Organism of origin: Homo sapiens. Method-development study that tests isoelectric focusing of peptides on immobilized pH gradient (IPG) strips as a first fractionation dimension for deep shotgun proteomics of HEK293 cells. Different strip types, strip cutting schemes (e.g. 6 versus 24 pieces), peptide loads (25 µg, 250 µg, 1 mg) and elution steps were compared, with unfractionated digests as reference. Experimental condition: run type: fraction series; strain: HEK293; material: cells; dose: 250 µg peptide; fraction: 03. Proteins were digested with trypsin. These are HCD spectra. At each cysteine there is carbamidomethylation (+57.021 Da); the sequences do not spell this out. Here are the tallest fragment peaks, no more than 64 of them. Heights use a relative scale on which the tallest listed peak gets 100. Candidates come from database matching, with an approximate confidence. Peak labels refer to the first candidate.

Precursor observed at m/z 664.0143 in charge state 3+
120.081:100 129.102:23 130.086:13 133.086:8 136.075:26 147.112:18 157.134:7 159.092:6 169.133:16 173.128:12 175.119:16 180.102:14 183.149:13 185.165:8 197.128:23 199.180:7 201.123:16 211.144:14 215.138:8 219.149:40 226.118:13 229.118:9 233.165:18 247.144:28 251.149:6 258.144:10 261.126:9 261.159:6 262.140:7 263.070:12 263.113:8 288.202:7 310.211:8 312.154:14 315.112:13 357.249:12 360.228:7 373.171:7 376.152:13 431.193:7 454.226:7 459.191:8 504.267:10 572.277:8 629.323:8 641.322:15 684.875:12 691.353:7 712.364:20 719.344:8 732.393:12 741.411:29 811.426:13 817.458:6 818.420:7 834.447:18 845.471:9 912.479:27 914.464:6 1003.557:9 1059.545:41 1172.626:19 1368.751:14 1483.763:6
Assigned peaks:
147.11,y1+ +K
262.14,y2+ +D
504.27,y4+ +LE
641.32,y5+ +H
712.36,y6+ +A
811.43,y7+ +V
912.48,y8+ +T
1059.55,y9+ +F
1172.63,y10+ +I
1368.75,y12+ +PV
684.88,y12++
1483.76,y13+ +D
247.14,b2+ +VF
360.23,b3+ +L
719.34,b6+ +M(+15.99)DP
818.42,b7+ +V
129.10,y1-H2O+
130.09,y1-NH3+
373.17,y3-H2O+
219.15,a2+
169.13,int. PV-CO
173.13,int. TV-CO
197.13,int. PV
201.12,int. TV
233.17,int. FL-CO
251.15,int. HL
261.13,int. LM(+15.99)
261.16,int. FL
263.07,int. M(+15.99)D
310.21,int. PVI
312.15,int. DPV
376.15,int. LM(+15.99)D
459.19,int. M(+15.99)DPV
120.08,imm(F)
Top hit: VFLM(+15.99)DPVIFTVAHLEDK - very strong
Modifications: oxidation on M4
Chemical formula: C93H144N20O26S
Cleavages seen: 14 of 16
Taxon: Homo sapiens
Measured neutral mass: 1989.021 Da
Order not shown by the fragments: V1-F2, L14-E15